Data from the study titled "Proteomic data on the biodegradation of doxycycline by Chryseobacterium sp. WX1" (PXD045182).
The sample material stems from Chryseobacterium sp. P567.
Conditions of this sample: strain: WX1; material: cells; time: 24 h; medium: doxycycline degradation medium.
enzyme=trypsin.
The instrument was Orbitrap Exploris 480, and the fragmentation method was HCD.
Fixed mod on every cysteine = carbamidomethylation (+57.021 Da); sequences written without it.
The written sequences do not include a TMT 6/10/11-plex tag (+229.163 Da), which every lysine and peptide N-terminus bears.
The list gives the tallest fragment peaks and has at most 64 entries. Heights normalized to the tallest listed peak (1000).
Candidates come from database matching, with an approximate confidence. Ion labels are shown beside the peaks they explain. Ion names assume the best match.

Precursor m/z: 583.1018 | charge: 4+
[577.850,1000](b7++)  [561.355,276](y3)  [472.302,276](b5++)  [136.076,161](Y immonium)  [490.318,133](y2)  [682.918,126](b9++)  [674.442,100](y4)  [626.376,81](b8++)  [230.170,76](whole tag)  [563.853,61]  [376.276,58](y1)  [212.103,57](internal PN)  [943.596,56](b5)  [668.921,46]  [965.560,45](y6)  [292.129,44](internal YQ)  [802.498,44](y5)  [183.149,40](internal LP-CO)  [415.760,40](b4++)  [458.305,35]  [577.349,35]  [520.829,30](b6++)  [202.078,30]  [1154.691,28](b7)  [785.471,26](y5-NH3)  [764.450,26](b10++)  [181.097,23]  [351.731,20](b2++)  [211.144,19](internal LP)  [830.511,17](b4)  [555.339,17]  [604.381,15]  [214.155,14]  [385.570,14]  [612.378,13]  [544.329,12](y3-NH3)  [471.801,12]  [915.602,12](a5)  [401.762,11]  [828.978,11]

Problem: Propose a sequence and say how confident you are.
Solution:
1. KDGALPNPLYQIANK, probability 0.99

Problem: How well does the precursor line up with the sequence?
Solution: The calculated m/z equals 583.1016; accordingly, the error equals +0.3 ppm.

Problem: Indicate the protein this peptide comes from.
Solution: IucA/IucC family siderophore biosynthesis protein (EU348_10535, A0A411DMM2, Chryseobacterium indologenes), residues 583 to 597.